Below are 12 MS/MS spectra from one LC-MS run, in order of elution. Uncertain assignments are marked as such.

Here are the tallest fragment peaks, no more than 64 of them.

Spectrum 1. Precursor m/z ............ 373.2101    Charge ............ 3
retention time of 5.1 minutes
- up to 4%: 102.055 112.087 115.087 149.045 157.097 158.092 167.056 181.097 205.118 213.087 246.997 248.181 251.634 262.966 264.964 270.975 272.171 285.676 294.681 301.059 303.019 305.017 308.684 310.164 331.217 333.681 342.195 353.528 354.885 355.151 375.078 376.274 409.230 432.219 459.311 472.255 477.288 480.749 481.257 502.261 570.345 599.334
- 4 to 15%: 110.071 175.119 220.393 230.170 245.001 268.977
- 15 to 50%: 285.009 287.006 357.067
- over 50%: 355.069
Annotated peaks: y1 +R = 175.119, y4 +PTE = 502.261, y4++ = 251.634, b1 +(+229.16)-T = 331.217, b3++ +ER = 308.684, b6++ +PTE = 472.255, y1-NH3 = 158.092, b3-NH3 = 599.334, imm(E) = 102.055, imm(R-NH3) = 112.087, intact tag = 230.170
Match: (+229.16)-TERPTER
Assignment confidence: 85%
Competing matches: none

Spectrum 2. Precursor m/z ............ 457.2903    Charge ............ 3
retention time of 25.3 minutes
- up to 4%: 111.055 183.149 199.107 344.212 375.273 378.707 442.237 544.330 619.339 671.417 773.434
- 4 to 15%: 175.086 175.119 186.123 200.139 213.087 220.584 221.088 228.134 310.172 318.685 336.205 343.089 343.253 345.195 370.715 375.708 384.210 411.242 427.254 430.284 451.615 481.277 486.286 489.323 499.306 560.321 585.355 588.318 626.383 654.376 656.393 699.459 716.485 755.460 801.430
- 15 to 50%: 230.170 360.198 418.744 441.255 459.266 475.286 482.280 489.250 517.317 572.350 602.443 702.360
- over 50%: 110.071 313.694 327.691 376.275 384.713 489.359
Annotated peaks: y1 +K(+229.16) = 376.275, y2 +I = 489.359, y3 +L = 602.443, y4 +N = 716.485, b1 +(+229.16)-L = 343.253, b2 +S = 430.284, b3 +S = 517.317, b4 +H = 654.376, b4++ = 327.691, b5++ +N = 384.713, b6++ +L = 441.255, y4-NH3 = 699.459, b3-H2O = 499.306, b4-H2O++ = 318.685, b5-H2O++ = 375.708, a3 = 489.323, a4 = 626.383, p-NH3+++ = 451.615, int(NL-CO) = 200.139, int(NL) = 228.134, imm(H) = 110.071, intact tag = 230.170
Match: (+229.16)-LSSHNLIK(+229.16)
Assignment confidence: 99%
Competing matches: none

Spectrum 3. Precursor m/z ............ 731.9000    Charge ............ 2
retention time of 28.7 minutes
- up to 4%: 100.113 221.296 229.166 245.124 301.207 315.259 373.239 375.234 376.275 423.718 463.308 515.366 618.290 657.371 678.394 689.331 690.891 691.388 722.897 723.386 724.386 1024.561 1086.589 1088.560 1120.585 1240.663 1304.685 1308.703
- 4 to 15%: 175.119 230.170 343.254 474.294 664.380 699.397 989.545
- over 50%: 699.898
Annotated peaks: y1 +R = 175.119, y3 +IS = 375.234, y9 = 1086.589, b7 = 1088.560, y2-NH3 = 245.124, b7-CH4SO = 1024.561, p-CH4SO++ = 699.898, p-H2O++ = 722.897, p-NH3++ = 723.386, intact tag = 230.170
Match: (+229.16)-M(+15.99)NQNLLEISR
Assignment confidence: 90%
Competing matches: none

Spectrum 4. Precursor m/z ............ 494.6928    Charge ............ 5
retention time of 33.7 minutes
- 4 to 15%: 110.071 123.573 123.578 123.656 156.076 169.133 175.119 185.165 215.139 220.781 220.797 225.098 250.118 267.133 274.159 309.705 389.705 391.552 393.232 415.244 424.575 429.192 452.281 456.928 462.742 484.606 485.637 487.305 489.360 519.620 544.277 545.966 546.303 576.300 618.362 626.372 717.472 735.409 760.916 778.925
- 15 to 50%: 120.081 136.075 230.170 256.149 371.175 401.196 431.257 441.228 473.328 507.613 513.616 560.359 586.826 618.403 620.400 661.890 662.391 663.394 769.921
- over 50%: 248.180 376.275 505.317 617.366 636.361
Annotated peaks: y1 +K(+229.16) = 376.275, y2 +E = 505.317, y3 +I = 618.403, y3++ = 309.705, y4 +V = 717.472, b6++ = 586.826, b6+++ = 391.552, b7++ +V = 636.361, b7+++ = 424.575, b8+++ +P = 456.928, b9++ +T = 735.409, b10++ +S = 778.925, b10+++ = 519.620, y2-H2O = 487.305, b10-H2O++ = 769.921, imm(H) = 110.071, imm(F) = 120.081, intact tag = 230.170
Match: (+229.16)-K(+229.16)GFHEDVPTSPVVIEK(+229.16)
Assignment confidence: 99%
Competing matches: none

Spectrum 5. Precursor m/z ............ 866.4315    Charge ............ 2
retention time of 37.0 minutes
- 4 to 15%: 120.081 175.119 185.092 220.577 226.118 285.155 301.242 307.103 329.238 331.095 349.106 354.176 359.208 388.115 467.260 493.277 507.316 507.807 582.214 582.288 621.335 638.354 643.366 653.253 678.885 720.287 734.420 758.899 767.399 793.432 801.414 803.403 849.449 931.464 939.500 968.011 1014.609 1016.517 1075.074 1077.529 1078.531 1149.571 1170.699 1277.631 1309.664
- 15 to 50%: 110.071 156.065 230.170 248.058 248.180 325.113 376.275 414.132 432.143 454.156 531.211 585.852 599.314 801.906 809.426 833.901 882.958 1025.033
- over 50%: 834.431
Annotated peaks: y1 +R = 175.119, b1 +(+229.16)-E = 359.208, b5 = 809.426, b10 = 1309.664, b8-NH3 = 1078.531, p-CH4SO++ = 834.431, imm(F) = 120.081, intact tag = 230.170
Match: (+229.16)-EFFGVTGQVDM(+15.99)TR
Assignment confidence: 90%
Competing matches: none

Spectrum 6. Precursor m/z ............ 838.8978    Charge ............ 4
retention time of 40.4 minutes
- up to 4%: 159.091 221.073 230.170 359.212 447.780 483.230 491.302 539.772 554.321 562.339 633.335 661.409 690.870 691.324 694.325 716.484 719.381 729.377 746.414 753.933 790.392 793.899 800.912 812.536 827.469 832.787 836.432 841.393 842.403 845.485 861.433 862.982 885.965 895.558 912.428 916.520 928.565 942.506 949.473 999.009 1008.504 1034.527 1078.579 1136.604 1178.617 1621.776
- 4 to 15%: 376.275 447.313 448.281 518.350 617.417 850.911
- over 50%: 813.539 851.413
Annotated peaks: y1 +K(+229.16) = 376.275, y2 +D = 491.302, y3 +A = 562.339, y4 +V = 661.409, b7-H2O++ = 483.230, b8-H2O++ = 539.772, imm(W) = 159.091, intact tag = 230.170
Match: (+229.16)-HEDDGLSLWAQSPYDSDAAM(+15.99)QEVADK(+229.16)
Assignment confidence: 60%
Competing matches: none

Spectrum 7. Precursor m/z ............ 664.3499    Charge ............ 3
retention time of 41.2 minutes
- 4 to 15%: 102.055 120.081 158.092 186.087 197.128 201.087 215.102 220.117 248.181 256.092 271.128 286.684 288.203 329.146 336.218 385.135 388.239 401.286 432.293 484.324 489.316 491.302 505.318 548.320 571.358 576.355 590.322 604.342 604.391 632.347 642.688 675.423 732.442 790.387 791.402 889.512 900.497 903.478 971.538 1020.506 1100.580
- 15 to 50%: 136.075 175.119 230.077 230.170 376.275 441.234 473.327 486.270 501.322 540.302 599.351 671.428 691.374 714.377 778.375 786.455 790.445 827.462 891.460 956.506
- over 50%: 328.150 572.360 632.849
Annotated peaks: y1 +R = 175.119, y2 +L = 288.203, y3 +I = 401.286, y4 +M(+15.99) = 548.320, y6 +DD = 778.375, y7 +L = 891.460, y8 +E = 1020.506, b2 +(+229.16)-GT = 388.239, b3 +I = 501.322, b4 +A = 572.360, b5 +V = 671.428, b6 +D = 786.455, b7 +N = 900.497, b8 +A = 971.538, b9 +E = 1100.580, y1-NH3 = 158.092, y4-CH4SO = 484.324, y5-CH4SO = 599.351, y6-CH4SO = 714.377, y7-CH4SO = 827.462, y8-CH4SO = 956.506, a3 = 473.327, int(VDN) = 329.146, imm(E) = 102.055, intact tag = 230.170
Match: (+229.16)-GTIAVDNAELDDM(+15.99)ILR
Assignment confidence: 99%
Competing matches: none

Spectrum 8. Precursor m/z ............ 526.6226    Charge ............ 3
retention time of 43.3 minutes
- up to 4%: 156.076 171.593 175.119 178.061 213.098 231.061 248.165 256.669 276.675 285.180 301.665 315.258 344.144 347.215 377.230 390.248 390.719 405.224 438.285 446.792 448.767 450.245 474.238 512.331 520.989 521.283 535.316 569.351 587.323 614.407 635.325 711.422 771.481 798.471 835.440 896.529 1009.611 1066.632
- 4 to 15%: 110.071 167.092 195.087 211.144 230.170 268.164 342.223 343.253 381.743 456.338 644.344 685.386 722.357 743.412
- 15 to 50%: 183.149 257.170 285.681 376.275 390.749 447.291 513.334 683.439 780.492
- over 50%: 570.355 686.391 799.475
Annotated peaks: y1 +R = 175.119, y3 +FQ = 450.245, y4 +A = 521.283, y5 +N = 635.325, y6 +S = 722.357, y7 +L = 835.440, b2 +(+229.16)-DE = 474.238, b3 +L = 587.323, b4 +G = 644.344, b5 +V = 743.412, intact tag = 230.170
Match: (+229.16)-DELGVLSNAFQR
Assignment confidence: 90%
Competing matches: none

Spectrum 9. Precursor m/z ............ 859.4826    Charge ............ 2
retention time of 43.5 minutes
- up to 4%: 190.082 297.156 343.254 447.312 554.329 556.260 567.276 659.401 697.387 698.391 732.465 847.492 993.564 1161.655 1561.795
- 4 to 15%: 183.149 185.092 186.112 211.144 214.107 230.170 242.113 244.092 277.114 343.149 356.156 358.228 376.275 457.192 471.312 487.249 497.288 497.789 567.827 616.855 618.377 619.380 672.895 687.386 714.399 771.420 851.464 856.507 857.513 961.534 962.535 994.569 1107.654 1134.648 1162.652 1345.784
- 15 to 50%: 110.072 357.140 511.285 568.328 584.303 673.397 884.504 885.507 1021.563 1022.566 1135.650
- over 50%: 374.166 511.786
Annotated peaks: y2 +GN = 190.082, y3 +S = 277.114, y4 +P = 374.166, y5 +L = 487.249, y6 +P = 584.303, y7 +I = 697.387, b1 +(+229.16)-L = 343.254, b2 +Q = 471.312, b4 +NE = 714.399, b5 +G = 771.420, b6 +I = 884.504, b7 +H = 1021.563, b7++ = 511.285, b8 +I = 1134.648, b8++ = 567.827, b10++ +PL = 672.895, y4-H2O = 356.156, y4-NH3 = 357.140, y6-NH3 = 567.276, b3-NH3 = 568.328, a6 = 856.507, a7 = 993.564, int(IP-CO) = 183.149, int(PS) = 185.092, int(IP) = 211.144, int(PSG) = 242.113, int(NE) = 244.092, imm(H) = 110.072, intact tag = 230.170, a6 M+1 = 857.513, b6 M+1 = 885.507
Match: (+229.16)-LQNEGIHIPLPSGN
Assignment confidence: 90%
Competing matches: none

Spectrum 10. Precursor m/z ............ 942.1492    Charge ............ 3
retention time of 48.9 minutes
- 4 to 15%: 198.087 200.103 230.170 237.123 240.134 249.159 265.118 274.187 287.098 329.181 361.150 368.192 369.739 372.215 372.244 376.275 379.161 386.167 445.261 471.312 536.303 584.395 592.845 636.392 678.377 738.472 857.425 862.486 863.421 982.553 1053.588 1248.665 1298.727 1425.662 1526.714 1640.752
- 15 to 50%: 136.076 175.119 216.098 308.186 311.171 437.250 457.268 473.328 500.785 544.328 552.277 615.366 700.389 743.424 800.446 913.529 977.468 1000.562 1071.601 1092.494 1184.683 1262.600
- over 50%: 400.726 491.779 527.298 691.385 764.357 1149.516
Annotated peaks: y1 +R = 175.119, y2 +V = 274.187, y3 +Y = 437.250, y4 +D = 552.277, y6 +PD = 764.357, y7 +V = 863.421, y8 +N = 977.468, y9 +D = 1092.494, y10 +G = 1149.516, y11 +I = 1262.600, y12 +Y = 1425.662, y13 +T = 1526.714, y14 +N = 1640.752, b3 +(+229.16)-SGA = 445.261, b4 +V = 544.328, b5 +A = 615.366, b6 +Q = 743.424, b7 +G = 800.446, b8 +L = 913.529, b9 +S = 1000.562, b10 +A = 1071.601, b11 +I = 1184.683, b12 +N = 1298.727, b9-H2O = 982.553, b10-H2O = 1053.588, int(NT-H2O) = 198.087, int(AQ) = 200.103, int(NT) = 216.098, int(TY-CO) = 237.123, int(TY) = 265.118, int(GDN) = 287.098, int(NVP) = 311.171, int(INT) = 329.181, int(NTY-H2O) = 361.150, int(NTY) = 379.161, int(GDNV) = 386.167, imm(Y) = 136.076, intact tag = 230.170
Match: (+229.16)-SGAVAQGLSAINTYIGDNVPDDYVR
Assignment confidence: 99%
Competing matches: none
Probably co-isolated: (+229.16)-AAVLYDIASDYPK(+229.16)/2 at m/z 942.53, with b2 = 372.244, y1 = 376.275, b3 = 471.312, y2 = 473.328, b4 = 584.395, y3 = 636.392, b6 = 862.486, b10 = 1248.665

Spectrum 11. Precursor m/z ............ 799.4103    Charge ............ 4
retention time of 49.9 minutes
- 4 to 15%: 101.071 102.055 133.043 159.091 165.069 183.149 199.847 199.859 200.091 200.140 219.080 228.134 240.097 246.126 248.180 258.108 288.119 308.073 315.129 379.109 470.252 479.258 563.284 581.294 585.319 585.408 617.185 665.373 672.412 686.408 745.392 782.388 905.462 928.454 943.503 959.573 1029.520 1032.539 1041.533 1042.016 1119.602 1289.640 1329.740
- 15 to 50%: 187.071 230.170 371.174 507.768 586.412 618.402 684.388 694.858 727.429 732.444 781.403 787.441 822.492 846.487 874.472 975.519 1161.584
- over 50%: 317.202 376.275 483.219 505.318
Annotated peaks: y1 +K(+229.16) = 376.275, y2 +E = 505.318, y3 +L = 618.402, y4 +N = 732.444, y5 +N = 846.487, y6 +L = 959.573, y7 +C(+57.02) = 1119.602, y9 +PI = 1329.740, y9++ = 665.373, y10++ +C(+57.02) = 745.392, b4 = 672.412, b5 +D = 787.441, b6 +S = 874.472, b7 +T = 975.519, b8 +G = 1032.539, b9 +E = 1161.584, b10 +Q = 1289.640, int(TGE) = 288.119, int(GEQ) = 315.129, int(C(+57.02)PI) = 371.174, int(AM(+15.99)C(+57.02)) = 379.109, imm(Q) = 101.071, imm(E) = 102.055, imm(C(cam)) = 133.043, intact tag = 230.170
Match: (+229.16)-LESLDSTGEQVVAM(+15.99)C(+57.02)PIC(+57.02)LNNLEK(+229.16)
Assignment confidence: 99%
Competing matches: none

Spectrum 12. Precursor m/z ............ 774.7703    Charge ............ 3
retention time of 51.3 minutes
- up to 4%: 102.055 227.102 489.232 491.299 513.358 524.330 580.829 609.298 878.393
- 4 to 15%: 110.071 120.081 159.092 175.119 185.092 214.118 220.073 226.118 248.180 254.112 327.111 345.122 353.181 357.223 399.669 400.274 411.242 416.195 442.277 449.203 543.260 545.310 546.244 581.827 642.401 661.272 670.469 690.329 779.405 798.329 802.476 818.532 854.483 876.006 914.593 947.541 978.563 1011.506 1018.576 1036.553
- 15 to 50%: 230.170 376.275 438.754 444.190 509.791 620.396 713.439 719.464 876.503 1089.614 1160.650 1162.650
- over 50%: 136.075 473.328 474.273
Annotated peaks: y1 +K(+229.16) = 376.275, y2 +P = 473.328, y3 +F = 620.396, y4 +V = 719.464, y5 +V = 818.532, y6 +C(+57.02) = 978.563, y8 +PS = 1162.650, y8++ = 581.827, b2 +(+229.16)-AV = 400.274, b3 +I = 513.358, b4 +E = 642.401, b5 +A = 713.439, b6 +Y = 876.503, b7 +A = 947.541, b8 +A = 1018.576, b9 +A = 1089.614, b10 +A = 1160.650, int(PS) = 185.092, int(AAA) = 214.118, int(PSC(+57.02)-H2O) = 327.111, int(PSC(+57.02)) = 345.122, int(PSC(+57.02)V) = 444.190, int(PSC(+57.02)VV) = 543.260, int(PSC(+57.02)VVF) = 690.329, imm(E) = 102.055, imm(F) = 120.081, imm(Y) = 136.075, intact tag = 230.170
Match: (+229.16)-AVIEAYAAAAPSC(+57.02)VVFPK(+229.16)
Assignment confidence: 99%
Competing matches: none
Probably co-isolated: (+229.16)-GLPELDGLNRPVLFYGETVHDNC(+57.02)PR/4 at m/z 775.15, with y1 = 175.119, y4 = 546.244, y5 = 661.272, y6 = 798.329, b6 = 854.483

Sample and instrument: The sample was sourced from Oceanidesulfovibrio marinus. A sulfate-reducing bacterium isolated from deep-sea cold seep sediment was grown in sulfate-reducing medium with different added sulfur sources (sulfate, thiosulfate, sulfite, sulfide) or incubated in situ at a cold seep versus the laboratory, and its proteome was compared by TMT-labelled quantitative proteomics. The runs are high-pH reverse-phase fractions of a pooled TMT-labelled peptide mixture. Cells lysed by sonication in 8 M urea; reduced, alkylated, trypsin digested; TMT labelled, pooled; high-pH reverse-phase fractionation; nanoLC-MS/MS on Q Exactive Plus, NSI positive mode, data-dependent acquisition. Conditions of this sample: run type: fraction series; strain: CS1; material: cells. Proteins were proteolysed with trypsin. Instrument used: Q Exactive Plus. Fragmentation used: HCD.